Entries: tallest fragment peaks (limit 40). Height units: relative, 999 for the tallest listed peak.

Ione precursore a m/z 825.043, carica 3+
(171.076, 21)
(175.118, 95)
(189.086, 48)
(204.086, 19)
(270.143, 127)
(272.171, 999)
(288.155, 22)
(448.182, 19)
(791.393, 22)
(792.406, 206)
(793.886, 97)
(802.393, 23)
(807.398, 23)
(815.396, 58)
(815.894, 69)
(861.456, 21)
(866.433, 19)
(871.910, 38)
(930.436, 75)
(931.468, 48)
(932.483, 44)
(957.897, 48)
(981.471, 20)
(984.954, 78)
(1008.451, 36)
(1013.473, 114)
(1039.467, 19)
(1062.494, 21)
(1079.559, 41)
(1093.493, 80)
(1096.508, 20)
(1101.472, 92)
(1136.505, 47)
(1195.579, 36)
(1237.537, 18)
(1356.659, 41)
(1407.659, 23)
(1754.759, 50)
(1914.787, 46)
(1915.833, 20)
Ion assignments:
y1 175.12
y2 272.17
y8 930.44
y10 1195.58
y12 1407.66
y15++ 871.91
y17++ 984.95
y18++ 1013.47
y19++ 1093.49
b2 189.09
b3 288.16
b4 448.18
b20++ 1101.47
y8-CH4SO 866.43
y18-CH4SO++ 981.47
b2-H2O 171.08
b3-H2O 270.14
Peptide: STVC[Carbamidomethyl]GPESFTPDHKPIM[Oxidation]GEDPR (strong)
Mods: carbamidomethylation on C4 and oxidation on M17
Molecular formula: C104H161N29O37S2
Theoretical neutral mass: 2472.1050 Da
Share of listed intensity explained: 65%
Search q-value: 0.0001

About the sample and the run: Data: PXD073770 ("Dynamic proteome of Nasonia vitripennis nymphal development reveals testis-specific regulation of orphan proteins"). Species of origin: Nasonia vitripennis. Cleaved with trypsin. What were the spectra measured on? Q Exactive HF.